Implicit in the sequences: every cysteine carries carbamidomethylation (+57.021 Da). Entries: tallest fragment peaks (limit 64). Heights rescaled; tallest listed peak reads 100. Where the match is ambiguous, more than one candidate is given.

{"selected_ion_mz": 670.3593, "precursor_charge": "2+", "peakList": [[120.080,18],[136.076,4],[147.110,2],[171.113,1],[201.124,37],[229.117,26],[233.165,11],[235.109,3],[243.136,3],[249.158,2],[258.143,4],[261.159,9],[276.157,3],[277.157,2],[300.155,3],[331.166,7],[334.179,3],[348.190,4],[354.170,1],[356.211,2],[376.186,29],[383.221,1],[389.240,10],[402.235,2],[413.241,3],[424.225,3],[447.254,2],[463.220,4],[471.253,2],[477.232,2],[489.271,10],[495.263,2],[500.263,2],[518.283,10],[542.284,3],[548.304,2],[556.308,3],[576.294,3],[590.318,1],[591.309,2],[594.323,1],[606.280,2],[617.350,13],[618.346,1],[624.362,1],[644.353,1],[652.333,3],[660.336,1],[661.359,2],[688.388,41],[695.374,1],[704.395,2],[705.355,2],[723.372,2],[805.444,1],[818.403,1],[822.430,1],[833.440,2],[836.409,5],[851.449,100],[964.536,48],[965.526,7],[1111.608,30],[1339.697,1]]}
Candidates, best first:
* DLFLYAVELEK [99%]
PTMs: none; Theoretical neutral mass: 1338.7071 Da; Precursor mass error: -2.3 ppm; Share of listed intensity explained: 89%; Bond coverage: 9 of 10; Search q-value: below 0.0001; Stretches of unproven order: D1-L2
What each peak is: 851.449 (y7), 964.536 (y8), 688.388 (y6), 201.124 (a2), 1111.608 (y9), 376.186 (b3), 229.117 (b2), 120.080 (imm F), 617.350 (y5), 233.165 (internal-LF-28), 489.271 (b4), 389.240 (y3), 518.283 (y4), 261.159 (internal-LF), 348.190 (a3), 463.220 (internal-YAVE), 258.143 (y2-18), 136.076 (imm Y), 424.225 (internal-FLY), 652.333 (b5), 276.157 (y2), 243.136 (internal-EL), 235.109 (internal-YA), 413.241 (internal-AVEL), 300.155 (internal-AVE), 334.179 (internal-YAV), 556.308 (y9^2), 705.355 (b6-18), 249.158 (internal-LY-28), 723.372 (b6), 277.157 (internal-LY), 833.440 (y7-18), 147.110 (y1), 495.263 (internal-FLYA), 661.359 (precursor-18^2), 171.113 (internal-AV), 822.430 (b7), 695.374 (a6)

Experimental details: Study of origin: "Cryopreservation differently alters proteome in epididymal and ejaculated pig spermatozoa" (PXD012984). The sample derives from Sus scrofa domesticus. Recorded for this sample: material: spermatozoa. Peptides were generated by digestion with trypsin. Instrument | TripleTOF 5600.